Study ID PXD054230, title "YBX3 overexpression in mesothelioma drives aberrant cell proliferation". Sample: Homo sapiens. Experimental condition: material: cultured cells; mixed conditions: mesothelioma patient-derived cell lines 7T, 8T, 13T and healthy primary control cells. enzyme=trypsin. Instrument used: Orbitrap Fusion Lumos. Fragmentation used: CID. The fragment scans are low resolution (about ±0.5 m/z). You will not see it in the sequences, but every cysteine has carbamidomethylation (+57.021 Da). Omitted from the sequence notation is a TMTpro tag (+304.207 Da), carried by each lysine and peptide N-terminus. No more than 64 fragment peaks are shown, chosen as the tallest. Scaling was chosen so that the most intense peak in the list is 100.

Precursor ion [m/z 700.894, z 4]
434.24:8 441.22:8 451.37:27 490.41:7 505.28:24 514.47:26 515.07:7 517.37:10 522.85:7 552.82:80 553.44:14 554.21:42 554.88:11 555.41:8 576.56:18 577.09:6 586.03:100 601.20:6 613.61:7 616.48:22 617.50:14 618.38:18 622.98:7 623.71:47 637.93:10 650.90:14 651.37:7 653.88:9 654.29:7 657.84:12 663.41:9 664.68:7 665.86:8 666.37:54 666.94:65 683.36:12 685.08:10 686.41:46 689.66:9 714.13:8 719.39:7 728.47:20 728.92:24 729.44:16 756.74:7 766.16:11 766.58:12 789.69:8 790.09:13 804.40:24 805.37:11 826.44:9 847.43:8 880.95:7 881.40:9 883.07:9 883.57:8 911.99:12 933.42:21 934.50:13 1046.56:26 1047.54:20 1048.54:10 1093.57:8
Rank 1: VLVPEHEKDVLEWIACVR - 0.99
Mods: only the fixed ones; Formula: C115[13C]14H208N28[15N]4O34S; Theoretical neutral mass: 2799.5603 Da; Matched intensity: 45%; Taxon: Homo sapiens
Peak identities:
434.24  y3
505.28  y4
618.38  y5
804.40  y6
933.42  y7
1046.56  y8
911.99  y12++
1093.57  y15++
517.37  b2
616.48  b3
490.41  b6++
554.88  b7++
552.82  b9+++
586.03  b10+++
623.71  b11+++
666.37  b12+++
805.37  y6 isotope
1047.54  y8 isotope